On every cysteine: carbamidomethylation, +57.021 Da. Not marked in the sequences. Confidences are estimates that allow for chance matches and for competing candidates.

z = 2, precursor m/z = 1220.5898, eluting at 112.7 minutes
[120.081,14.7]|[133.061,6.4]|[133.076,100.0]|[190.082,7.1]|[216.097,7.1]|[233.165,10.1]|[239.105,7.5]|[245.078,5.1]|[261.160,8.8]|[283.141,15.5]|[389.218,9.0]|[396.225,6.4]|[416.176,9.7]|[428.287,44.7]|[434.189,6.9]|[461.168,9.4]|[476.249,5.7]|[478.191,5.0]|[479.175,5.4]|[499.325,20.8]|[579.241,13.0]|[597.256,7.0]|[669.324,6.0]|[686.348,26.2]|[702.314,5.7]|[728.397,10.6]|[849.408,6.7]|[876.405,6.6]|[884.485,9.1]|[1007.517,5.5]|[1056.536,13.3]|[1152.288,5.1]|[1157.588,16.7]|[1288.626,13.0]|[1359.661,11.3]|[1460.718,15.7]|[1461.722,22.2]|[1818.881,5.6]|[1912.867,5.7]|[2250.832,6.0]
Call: FLQSFDEITAMTGDGVNDAPALK, 99%
Chemical formula: C107H166N26O37S
Theoretical neutral mass: 2439.1628 Da
Intensity explained: 46%
Bond coverage: 12 of 22
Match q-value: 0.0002
Source protein: Sarcoplasmic/endoplasmic reticulum calcium ATPase 2 (ATP2A2, P16615)
Protein positions: 689-711
Organism: Homo sapiens
Measured neutral mass: 2439.165 Da
Cleavage: one end was not made by the enzyme
Labelled peaks: 120.081 Imm-F | 233.165 a2 | 261.160 b2 | 389.218 b3 | 428.287 y4 | 476.249 b4 | 478.191 internal QSFD | 479.175 internal SFDE | 499.325 y5 | 728.397 y7 | 884.485 y9 | 1056.536 y11 | 1157.588 y12 | 1288.626 y13 | 1359.661 y14 | 1460.718 y15 | 1461.722 y15 13C

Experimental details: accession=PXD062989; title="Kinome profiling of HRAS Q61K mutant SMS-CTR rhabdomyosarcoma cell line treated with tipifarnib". Organism of origin: Homo sapiens. Sample conditions: strain: SMS-CTR; material: rhabdomyosarcoma cell line; genotype: HRAS Q61K mutant; extract: multiplexed kinase inhibitor bead enrichment. Digestion enzyme: trypsin. The instrument in this experiment was Q Exactive HF; ions were fragmented by HCD.